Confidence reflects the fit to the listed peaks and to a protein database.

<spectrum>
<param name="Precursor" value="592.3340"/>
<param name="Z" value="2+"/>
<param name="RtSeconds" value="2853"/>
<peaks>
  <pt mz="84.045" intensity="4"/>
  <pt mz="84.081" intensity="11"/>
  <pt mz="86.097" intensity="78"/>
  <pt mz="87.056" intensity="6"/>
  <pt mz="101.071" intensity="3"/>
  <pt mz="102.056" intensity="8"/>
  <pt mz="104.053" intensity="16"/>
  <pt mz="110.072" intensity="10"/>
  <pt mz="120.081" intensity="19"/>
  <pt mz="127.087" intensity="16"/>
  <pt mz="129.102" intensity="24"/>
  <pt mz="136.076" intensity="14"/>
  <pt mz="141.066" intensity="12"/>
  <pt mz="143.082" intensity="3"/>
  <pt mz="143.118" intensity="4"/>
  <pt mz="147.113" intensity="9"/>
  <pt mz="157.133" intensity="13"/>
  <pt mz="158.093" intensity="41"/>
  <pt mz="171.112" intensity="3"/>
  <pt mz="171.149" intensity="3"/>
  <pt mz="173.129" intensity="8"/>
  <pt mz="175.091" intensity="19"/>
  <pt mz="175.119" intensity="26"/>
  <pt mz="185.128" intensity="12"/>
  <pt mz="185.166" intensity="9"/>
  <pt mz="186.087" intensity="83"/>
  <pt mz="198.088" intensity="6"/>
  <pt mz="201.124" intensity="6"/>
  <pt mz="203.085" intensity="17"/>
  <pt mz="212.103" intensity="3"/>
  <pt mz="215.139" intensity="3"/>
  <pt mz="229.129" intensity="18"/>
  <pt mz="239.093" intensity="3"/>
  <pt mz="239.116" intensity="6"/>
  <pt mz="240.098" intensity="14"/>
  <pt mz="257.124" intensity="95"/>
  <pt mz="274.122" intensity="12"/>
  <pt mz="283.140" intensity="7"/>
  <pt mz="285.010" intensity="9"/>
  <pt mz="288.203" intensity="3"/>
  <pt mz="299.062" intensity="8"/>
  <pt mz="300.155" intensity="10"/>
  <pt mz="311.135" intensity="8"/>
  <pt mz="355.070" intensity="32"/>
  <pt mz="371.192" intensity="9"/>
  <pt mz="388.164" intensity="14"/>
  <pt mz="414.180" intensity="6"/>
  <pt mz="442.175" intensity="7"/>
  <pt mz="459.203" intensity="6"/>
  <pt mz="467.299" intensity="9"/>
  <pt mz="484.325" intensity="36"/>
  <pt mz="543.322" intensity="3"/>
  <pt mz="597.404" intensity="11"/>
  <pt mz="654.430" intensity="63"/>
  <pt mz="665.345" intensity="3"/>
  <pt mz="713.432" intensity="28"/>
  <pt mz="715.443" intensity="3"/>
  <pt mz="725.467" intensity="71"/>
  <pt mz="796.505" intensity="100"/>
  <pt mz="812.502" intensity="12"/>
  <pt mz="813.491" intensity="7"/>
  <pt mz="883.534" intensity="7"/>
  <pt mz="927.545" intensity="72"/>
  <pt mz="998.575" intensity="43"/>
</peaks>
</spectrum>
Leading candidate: NAAMAAGLPVLR
Assignment confidence: 0.99
PTMs: none; Share of listed intensity explained: 72%; Bond coverage: 9 of 11; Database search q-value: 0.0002; From protein: Pyruvate carboxylase (FRAAL0680, Q0RSV0); Residues the ladder does not order: N1-A2, P9-V10
Annotated peaks: 86.097 -> imm(L/I), 87.056 -> a1, 104.053 -> imm(M), 143.082 -> int(AA), 143.118 -> int(GL-CO), 158.093 -> a2, 171.112 -> int(GL), 175.091 -> int(AM-CO), 175.119 -> y1, 186.087 -> b2, 203.085 -> int(AM), 229.129 -> a3, 239.116 -> b3-H2O, 240.098 -> b3-NH3, 257.124 -> b3, 274.122 -> int(AAM), 288.203 -> y2, 388.164 -> b4, 442.175 -> b5-NH3, 459.203 -> b5, 467.299 -> y4-NH3, 484.325 -> y4, 597.404 -> y5, 654.430 -> y6, 725.467 -> y7, 796.505 -> y8, 927.545 -> y9, 998.575 -> y10

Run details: The sample was obtained from Frankia alni. Proteolysis: trypsin. The instrument used was Q Exactive HF.